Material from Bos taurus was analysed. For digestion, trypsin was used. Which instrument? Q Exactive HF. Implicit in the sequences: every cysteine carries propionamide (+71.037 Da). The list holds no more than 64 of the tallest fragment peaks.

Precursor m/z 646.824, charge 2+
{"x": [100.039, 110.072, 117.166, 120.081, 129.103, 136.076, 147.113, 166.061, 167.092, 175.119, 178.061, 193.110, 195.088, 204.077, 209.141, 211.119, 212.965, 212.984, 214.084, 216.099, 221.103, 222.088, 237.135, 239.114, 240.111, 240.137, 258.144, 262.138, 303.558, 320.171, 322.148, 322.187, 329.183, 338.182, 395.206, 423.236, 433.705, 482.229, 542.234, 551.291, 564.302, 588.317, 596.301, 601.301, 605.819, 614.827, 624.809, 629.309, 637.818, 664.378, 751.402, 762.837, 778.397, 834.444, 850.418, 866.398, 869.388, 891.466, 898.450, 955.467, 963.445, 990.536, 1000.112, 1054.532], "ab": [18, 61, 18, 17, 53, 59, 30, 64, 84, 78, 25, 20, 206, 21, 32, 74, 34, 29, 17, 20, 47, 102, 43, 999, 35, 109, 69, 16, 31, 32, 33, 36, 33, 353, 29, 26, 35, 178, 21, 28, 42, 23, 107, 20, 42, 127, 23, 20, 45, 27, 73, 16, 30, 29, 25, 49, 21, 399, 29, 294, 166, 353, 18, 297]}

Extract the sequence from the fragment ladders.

Precursor at m/z 646.824 and 2+, hence neutral mass 1291.633 Da.

In the y series, reading runs from the C-terminus and begins at water plus a proton (19.018):
y1 175.119: +156.101 = R
y2 322.187: +147.068 = F
y3 423.236: +101.049 = T
y4 551.291: +128.055 = Q
y5 664.378: +113.087 = L/I
y6 751.402: +87.024 = S
y7 898.450: +147.048 = M(+15.99)
y8 955.467: +57.017 = G
y9 1054.532: +99.065 = V
From the final y ion to the full peptide (MH+): 238.11 = a gap consistent with H + T

b ions, from the N-terminus, starting at a proton (1.007):
b2 239.114: +238.107 = a gap consistent with H + T
b3 338.182: +99.068 = V
b4 395.206: +57.024 = G
b5 542.234: +147.028 = M(+15.99)

Reading, N- to C-terminus: (238.107 Da)VGM(ox)SLQTFR (unresolved stretches are given as masses). Each L may be isoleucine.

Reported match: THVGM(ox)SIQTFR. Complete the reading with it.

238.107 = TH (calculated 238.107)
The peptide's calculated mass is 1291.634 Da.

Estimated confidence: confident, 99%
Peak assignments:
239.114	b2+
891.466	y8-CH4SO+
990.536	y9-CH4SO+
338.182	b3+
1054.532	y9+
955.467	y8+
614.827	precursor-CH4SO++
596.301	y10++
175.119	y1+
211.119	a2+
751.402	y6+
110.072	imm. H
221.103	b2-H2O+
637.818	precursor-H2O++
237.135	int HV
564.302	y10-CH4SO++
322.187	y2+
329.183	int SIQ
320.171	b3-H2O+
209.141	int HV-CO
395.206	b4+
834.444	y7-CH4SO+
898.450	y7+
551.291	y4+
664.378	y5+
423.236	y3+
542.234	b5+
120.081	imm. F